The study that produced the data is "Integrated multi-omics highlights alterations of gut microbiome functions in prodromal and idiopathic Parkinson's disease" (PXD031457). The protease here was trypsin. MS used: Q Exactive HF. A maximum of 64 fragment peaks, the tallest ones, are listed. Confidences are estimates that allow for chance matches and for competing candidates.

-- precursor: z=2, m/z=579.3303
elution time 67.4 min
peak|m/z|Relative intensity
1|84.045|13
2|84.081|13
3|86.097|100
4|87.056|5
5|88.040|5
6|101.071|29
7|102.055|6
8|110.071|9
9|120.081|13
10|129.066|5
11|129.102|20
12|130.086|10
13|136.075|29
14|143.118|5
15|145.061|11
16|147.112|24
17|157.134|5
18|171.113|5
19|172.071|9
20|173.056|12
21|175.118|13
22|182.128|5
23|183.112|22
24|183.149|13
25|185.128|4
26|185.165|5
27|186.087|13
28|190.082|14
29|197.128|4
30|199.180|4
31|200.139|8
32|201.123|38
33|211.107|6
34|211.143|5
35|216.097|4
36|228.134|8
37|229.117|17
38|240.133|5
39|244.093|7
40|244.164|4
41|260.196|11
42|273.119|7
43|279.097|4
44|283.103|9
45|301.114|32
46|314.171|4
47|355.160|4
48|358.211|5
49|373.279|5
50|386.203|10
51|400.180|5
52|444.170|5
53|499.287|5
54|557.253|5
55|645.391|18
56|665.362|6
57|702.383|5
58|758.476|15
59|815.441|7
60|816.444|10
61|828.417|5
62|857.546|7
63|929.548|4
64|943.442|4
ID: DGQVIGTNILK
Conf.: 99%
Mods: none; Chemical formula: C50H88N14O17; Matched intensity: 50%; Bond coverage: 7 of 10; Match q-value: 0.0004; Order not shown by the fragments: D1-G2, G6-N8
What each peak is: 84.045 imm. Q-NH3; 84.081 imm. K-NH3; 86.097 imm. L/I; 87.056 imm. N; 88.040 a(1); 101.071 imm. Q; 129.102 y(1)-H2O; 130.086 y(1)-NH3; 145.061 a(2); 147.112 y(1); 173.056 b(2); 260.196 y(2); 273.119 a(3); 283.103 b(3)-H2O; 301.114 b(3); 373.279 y(3); 386.203 internal IGTN; 400.180 b(4); 645.391 y(6); 758.476 y(7); 857.546 y(8)